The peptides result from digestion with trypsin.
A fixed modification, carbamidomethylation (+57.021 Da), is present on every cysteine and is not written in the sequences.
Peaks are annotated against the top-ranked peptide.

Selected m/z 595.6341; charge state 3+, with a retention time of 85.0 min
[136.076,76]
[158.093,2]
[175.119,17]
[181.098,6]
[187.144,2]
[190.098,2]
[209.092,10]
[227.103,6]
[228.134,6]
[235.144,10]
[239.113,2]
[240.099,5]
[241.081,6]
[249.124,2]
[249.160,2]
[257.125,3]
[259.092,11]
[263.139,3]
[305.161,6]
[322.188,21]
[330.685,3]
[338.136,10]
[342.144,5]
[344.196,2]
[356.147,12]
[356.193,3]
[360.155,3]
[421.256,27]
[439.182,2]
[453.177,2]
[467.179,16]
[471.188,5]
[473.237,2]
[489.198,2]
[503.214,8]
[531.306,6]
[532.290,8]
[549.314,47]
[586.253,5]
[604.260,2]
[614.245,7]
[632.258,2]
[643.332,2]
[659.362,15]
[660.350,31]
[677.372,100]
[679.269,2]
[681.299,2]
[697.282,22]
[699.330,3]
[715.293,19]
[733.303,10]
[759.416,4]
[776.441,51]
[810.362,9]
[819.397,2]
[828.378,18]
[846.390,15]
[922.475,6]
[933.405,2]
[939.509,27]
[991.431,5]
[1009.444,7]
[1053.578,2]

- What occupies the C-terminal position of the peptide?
  Arginine, i.e. R.

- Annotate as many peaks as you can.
  175.12 y1, 322.19 y2, 421.26 y3, 549.31 y4, 677.37 y5, 776.44 y6, 939.51 y7, 227.10 b2, 356.15 b3, 632.26 b5, 733.30 b6, 846.39 b7, 1009.44 b8, 158.09 y1-NH3, 305.16 y2-NH3, 531.31 y4-H2O, 532.29 y4-NH3, 660.35 y5-NH3, 759.42 y6-NH3, 922.48 y7-NH3, 209.09 b2-H2O, 338.14 b3-H2O, 467.18 b4-H2O, 614.25 b5-H2O, 715.29 b6-H2O, 828.38 b7-H2O, 991.43 b8-H2O, 604.26 a5, 228.13 VQ internal, 235.14 YV-CO internal, 241.08 EE-H2O internal, 249.12 FT internal, 257.13 QQ internal, 259.09 EE internal, 263.14 YV internal, 356.19 VQQ internal, 503.21 PEEF internal, 136.08 Imm-Y

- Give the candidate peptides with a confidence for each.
  - EPEEFTLYVQQVFR: 0.99

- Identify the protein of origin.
  Uncharacterized protein (SMACR_02856, A0A8S8ZPR3), residues 356 to 369.